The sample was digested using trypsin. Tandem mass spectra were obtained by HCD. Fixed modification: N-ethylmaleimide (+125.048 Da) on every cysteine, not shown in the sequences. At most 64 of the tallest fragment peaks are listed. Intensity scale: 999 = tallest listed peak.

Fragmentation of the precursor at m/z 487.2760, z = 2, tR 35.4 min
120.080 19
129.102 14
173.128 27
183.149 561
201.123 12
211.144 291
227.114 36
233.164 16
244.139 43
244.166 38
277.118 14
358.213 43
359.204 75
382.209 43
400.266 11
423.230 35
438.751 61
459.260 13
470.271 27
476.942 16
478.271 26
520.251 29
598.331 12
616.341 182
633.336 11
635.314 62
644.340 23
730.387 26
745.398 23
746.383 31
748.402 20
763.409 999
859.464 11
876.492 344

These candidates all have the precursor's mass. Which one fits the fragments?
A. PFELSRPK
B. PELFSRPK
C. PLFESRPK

The answer is C, PLFESRPK.

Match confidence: near certain
Annotated peaks:
y6	763.41
a2	183.15
y7	876.49
b2	211.14
y5	616.34
y7++	438.75
y6++	382.21
b3	358.21
int SR	244.14
y2	244.17
y6-NH3	746.38
int FESR	520.25
y4-NH3	470.27
b6	730.39
prec-H2O++	478.27
y6-H2O	745.40
immonium F	120.08
int FE	277.12
y1-H2O	129.10
y5-H2O	598.33
y7-NH3	859.46
y3	400.27